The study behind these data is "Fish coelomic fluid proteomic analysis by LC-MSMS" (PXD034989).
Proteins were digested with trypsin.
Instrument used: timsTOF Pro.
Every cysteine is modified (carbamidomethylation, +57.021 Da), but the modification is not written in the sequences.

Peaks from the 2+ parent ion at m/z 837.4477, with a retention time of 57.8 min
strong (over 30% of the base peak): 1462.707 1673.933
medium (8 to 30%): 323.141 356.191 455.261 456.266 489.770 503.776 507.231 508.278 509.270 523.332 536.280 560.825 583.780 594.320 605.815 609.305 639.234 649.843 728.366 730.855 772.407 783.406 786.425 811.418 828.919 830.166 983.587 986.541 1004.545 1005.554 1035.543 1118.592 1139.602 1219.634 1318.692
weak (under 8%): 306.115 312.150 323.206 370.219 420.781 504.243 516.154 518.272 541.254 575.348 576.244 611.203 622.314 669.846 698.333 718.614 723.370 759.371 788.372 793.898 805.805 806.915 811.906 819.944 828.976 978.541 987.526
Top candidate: NLQVTNPTMTTLNVK (very likely, 90%)
Mods: none | Chemical formula: C71H124N20O24S | Precursor error: -0.6 ppm | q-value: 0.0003 | Precursor neutral mass: 1672.881 Da | Order taken from the database: N1-Q3, P7-K15
Peak annotations:
ion	m/z
b(3)	356.191
prec-NH3++	828.919
y(11)	1219.634
y(10)	1118.592
y(12)	1318.692
y(9)	1004.545
b(4)	455.261
y(9)-H2O	986.541
y(9)-NH3	987.526